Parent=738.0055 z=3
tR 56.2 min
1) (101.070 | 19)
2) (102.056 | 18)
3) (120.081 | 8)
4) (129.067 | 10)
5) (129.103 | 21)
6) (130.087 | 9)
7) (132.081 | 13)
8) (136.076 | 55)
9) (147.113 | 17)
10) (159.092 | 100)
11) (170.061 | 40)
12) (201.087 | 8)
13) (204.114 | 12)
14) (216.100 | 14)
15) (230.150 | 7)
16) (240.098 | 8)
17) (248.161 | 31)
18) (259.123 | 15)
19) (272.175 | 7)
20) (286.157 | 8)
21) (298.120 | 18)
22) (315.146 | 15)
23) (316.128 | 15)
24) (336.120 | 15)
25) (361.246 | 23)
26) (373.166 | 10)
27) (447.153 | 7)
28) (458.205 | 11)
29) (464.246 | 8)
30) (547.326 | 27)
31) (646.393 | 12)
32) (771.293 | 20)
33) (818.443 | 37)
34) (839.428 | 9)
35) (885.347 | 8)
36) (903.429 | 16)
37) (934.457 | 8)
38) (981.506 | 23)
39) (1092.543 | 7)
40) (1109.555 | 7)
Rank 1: WQGSDNTNAEQYGDVWLTK
Chance of being right: 99%
Mods: none | Formula: C97H138N26O34 | Theoretical neutral mass: 2210.9869 Da | Explained intensity: 70% | Bonds covered: 8 of 18 | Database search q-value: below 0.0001 | Protein: BIG2 domain-containing protein (HMPREF9195_01118, A0AA87TEW6) | Position in protein: 565-583 | Observed mass: 2210.995 Da | Residues the ladder does not order: W1-Q2, G3-Q11, G13-D14
Peak assignments: 101.070 = immonium Q; 102.056 = immonium E; 129.103 = y1-H2O; 130.087 = y1-NH3; 136.076 = immonium Y; 147.113 = y1; 159.092 = immonium W; 201.087 = int AE; 216.100 = int NT; 230.150 = y2-H2O; 248.161 = y2; 286.157 = int VW; 298.120 = b2-NH3; 315.146 = b2; 336.120 = int YGD; 361.246 = y3; 458.205 = int GDVW; 547.326 = y4; 646.393 = y5; 818.443 = y7; 885.347 = b8-H2O; 981.506 = y8; 1092.543 = y9-NH3

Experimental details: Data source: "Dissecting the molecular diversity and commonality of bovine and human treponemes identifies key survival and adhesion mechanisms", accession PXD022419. The sample: material: cell pellet. Proteolysis: trypsin. Run on Q Exactive.